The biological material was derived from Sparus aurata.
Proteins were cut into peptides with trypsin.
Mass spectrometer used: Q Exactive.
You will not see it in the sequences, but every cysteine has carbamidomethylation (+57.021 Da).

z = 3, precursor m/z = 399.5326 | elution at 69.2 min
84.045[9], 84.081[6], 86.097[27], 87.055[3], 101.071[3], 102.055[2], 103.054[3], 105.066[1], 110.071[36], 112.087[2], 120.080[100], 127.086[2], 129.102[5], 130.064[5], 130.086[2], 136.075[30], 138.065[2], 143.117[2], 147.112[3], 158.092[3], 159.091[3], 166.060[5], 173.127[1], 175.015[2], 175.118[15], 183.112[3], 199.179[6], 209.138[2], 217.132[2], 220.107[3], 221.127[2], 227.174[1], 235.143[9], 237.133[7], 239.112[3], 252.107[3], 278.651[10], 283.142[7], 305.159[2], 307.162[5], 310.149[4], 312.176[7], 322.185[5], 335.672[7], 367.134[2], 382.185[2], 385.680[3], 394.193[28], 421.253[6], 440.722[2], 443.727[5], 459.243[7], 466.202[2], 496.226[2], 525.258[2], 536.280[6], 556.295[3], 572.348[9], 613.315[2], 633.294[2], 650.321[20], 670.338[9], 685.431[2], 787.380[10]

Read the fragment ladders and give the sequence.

The precursor at m/z 399.5326 with charge 3+ has a neutral mass of 1195.576 Da.

y fragments, read from the C-terminus, starting with one water and one proton (19.018):
y1 175.118: +156.100 = R
y2 322.185: +147.067 = F
y3 421.253: +99.068 = V
y4 536.280: +115.027 = D
y5 650.321: +114.041 = N
y6 787.380: +137.059 = H
End of the y ladder to MH+: 409.20 = a gap, left open

Reading, N- to C-terminus: [409.20]HNDVFR (unresolved stretches are given as masses).

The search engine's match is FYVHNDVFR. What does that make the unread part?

- FYV: calculated 409.200, observed 409.20
Total: 1195.577 Da calculated, 1195.576 Da from the precursor.

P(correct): 0.99
Identified fragments: 87.055: immonium N; 110.071: immonium H; 112.087: immonium R-NH3; 120.080: immonium F; 136.075: immonium Y; 158.092: y1-NH3; 175.118: y1; 209.138: int(VH-CO); 237.133: int(VH); 252.107: int(HN); 283.142: a2; 305.159: y2-NH3; 322.185: y2; 367.134: int(HND); 385.680: y6-NH3²⁺; 394.193: y6²⁺; 421.253: y3; 443.727: y7²⁺; 466.202: int(VHND); 525.258: y8²⁺; 536.280: y4; 633.294: y5-NH3; 650.321: y5; 787.380: y6